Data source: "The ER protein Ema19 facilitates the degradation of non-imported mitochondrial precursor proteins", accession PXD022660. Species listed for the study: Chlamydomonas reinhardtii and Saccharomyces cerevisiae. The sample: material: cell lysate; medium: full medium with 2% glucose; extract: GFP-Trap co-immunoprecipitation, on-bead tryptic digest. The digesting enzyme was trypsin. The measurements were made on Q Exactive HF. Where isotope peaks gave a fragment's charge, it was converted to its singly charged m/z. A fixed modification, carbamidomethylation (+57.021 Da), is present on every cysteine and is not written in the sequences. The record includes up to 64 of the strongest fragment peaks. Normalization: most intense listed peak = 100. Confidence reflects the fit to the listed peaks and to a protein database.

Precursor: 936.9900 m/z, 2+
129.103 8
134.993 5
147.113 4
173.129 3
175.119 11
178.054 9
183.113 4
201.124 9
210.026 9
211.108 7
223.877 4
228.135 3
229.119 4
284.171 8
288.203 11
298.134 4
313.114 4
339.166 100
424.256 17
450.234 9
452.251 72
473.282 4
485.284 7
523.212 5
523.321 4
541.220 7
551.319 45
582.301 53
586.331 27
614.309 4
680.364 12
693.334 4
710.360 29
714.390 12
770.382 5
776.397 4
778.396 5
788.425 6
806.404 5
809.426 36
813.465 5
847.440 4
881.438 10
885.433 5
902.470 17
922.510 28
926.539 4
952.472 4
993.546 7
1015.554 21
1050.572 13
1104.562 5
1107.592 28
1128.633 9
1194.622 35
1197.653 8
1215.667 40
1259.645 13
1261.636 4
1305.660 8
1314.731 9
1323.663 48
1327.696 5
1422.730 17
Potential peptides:
#1 EVENSVSLLNSDIANLR [very strong, 99%]
Modifications: none
Calculated mass: 1871.9589 Da
Share of listed intensity explained: 18%
Bonds covered: 10 of 16
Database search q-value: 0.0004
Source protein: Structural maintenance of chromosomes protein 1 (SMC1, P32908)
Explained peaks:
ion	m/z
y1+	175.119
y2+	288.203
y4+	473.282
y7+	788.425
y8+	902.470
y9+	1015.554
y10+	1128.633
y11+	1215.667
y12+	1314.731
b2+	229.119
y8-NH3+	885.433
y11-H2O+	1197.653
b2-H2O+	211.108
b5-H2O+	541.220
a2+	201.124